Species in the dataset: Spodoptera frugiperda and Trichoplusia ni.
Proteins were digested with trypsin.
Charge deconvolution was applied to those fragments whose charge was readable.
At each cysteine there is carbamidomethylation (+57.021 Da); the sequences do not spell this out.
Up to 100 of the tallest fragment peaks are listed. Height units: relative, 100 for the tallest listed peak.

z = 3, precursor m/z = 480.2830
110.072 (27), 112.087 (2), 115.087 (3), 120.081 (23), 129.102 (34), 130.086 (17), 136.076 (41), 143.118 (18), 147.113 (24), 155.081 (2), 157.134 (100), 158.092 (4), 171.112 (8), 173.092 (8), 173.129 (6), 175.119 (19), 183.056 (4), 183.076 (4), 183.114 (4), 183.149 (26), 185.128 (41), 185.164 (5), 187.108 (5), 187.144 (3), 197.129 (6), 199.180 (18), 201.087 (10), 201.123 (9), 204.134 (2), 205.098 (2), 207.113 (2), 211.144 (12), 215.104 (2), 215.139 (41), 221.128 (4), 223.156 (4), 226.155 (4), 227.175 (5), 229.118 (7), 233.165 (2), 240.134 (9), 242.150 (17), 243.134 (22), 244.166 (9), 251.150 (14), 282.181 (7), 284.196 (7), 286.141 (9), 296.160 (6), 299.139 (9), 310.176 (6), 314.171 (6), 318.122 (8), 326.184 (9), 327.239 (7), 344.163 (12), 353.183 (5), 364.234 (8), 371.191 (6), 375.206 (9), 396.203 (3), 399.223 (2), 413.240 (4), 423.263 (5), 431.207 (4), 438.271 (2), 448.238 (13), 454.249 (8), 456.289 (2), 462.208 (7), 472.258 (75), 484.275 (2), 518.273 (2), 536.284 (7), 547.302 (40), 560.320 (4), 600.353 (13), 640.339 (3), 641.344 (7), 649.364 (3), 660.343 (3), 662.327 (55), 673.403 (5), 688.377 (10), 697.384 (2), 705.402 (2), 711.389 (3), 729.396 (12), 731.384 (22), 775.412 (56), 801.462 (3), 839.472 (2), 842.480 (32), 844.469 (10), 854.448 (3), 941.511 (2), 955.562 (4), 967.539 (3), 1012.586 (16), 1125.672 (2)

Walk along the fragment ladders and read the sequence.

The precursor's neutral mass is 1437.827 Da, given m/z 480.2830 and charge 3+.

y series, read from the C-terminus, starting from water plus a proton (19.018):
y1 147.113: +128.095 = K
y3 375.206: +228.093 = maybe D + L/I, or E + V, or M + P, or N + N; order not shown
y4 472.258: +97.052 = P
y5 600.353: +128.095 = K
y6 729.396: +129.043 = E
y7 842.480: +113.084 = L/I
y8 955.562: +113.082 = L/I
y9 1012.586: +57.024 = G
y10 1125.672: +113.086 = L/I
The whole peptide (MH+) lies 313.16 above the last y ion, matching a gap (residues unknown)

b fragments, read from the N-terminus, starting with one proton (1.007):
b2 243.134: +242.127 = maybe E + L/I, or K + N; order not shown
b3 314.171: +71.037 = A
b5 484.275: +170.104 = maybe A + V, or G + L/I; order not shown

Sequence with mass gaps: {242.127}ALGLLEKP{228.093}K. L = Leu or Ile.

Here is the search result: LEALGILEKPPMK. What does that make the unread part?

242.127: LE, 242.127 by calculation
228.093: PM, 228.093 by calculation
Calculated mass 1437.827 Da; observed 1437.827 Da.

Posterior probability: 98%
Explained peaks: 147.113 [y1 +K], 375.206 [y3 +PM], 472.258 [y4 +P], 600.353 [y5 +K], 729.396 [y6 +E], 842.480 [y7 +L], 955.562 [y8 +I], 1012.586 [y9 +G], 1125.672 [y10 +L], 243.134 [b2 +LE], 314.171 [b3 +A], 484.275 [b5 +LG], 129.102 [y1-H2O], 130.086 [y1-NH3], 454.249 [y4-H2O], 711.389 [y6-H2O], 296.160 [b3-H2O], 215.139 [a2], 242.150 [ALG internal], 284.196 [LGI internal], 371.191 [EALG internal], 413.240 [GILE internal]